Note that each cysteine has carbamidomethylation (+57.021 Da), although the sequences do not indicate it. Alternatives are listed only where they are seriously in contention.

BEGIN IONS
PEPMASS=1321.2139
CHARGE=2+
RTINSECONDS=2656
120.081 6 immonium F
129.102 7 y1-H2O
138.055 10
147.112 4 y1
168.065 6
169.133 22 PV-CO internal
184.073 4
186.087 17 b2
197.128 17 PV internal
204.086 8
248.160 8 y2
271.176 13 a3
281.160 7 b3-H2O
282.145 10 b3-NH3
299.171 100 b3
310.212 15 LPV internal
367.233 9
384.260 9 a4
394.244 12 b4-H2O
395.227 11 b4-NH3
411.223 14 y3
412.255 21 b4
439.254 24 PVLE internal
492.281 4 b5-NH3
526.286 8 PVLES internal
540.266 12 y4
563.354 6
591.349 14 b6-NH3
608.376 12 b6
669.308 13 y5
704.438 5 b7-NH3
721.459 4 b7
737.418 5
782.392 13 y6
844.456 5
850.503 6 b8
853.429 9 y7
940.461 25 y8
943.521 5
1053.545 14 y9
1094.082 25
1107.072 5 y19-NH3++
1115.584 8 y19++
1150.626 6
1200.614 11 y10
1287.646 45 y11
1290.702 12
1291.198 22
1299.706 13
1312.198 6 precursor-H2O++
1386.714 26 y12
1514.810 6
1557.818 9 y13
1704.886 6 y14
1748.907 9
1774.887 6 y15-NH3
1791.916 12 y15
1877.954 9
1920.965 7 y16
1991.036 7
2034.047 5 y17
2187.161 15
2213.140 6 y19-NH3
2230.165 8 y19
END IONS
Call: QGLLPVLESFK(+43.01)VSFLSALEEYTK - 99%
Mods: carbamylation on K11
Intensity explained: 77%
Bonds covered: 20 of 22

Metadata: Material from Homo sapiens was analysed. Experimental condition: material: blood plasma; clinical group: obesity; extract: undepleted plasma digest. Protease used: trypsin. Dissociation method: HCD.